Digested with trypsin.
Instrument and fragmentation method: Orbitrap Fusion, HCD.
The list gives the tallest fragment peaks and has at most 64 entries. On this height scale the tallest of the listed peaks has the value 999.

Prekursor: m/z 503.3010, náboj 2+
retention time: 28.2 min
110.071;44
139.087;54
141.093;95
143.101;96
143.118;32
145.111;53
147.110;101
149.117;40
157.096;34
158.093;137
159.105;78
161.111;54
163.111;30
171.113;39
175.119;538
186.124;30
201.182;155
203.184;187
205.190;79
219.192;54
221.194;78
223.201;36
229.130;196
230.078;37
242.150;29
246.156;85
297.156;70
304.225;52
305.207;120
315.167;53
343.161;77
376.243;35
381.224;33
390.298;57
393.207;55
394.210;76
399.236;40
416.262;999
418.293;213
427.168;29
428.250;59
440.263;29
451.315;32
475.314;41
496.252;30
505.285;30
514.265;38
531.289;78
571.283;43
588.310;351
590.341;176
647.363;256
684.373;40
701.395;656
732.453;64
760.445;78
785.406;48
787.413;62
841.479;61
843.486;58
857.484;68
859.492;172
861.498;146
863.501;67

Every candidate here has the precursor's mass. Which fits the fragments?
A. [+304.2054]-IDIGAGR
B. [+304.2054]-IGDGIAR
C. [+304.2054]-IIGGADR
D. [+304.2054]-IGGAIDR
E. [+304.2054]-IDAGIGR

It's B: [+304.2054]-IGDGIAR. In terms of matched b and y ions, the counts are 3 for A, 10 for B, 3 for C, 5 for D and 3 for E.

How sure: 99%
Peak labels:
m/z 143.118: internal-GI-CO
m/z 158.093: y1-NH3
m/z 171.113: internal-GI
m/z 175.119: y1
m/z 229.130: y2-NH3
m/z 230.078: internal-GDG
m/z 242.150: internal-GIA
m/z 246.156: y2
m/z 343.161: internal-GDGI
m/z 390.298: a1
m/z 399.236: y4-NH3
m/z 416.262: y4
m/z 418.293: b1
m/z 475.314: b2
m/z 514.265: y5-NH3
m/z 531.289: y5
m/z 571.283: y6-NH3
m/z 588.310: y6
m/z 590.341: b3
m/z 647.363: b4
m/z 732.453: a5
m/z 760.445: b5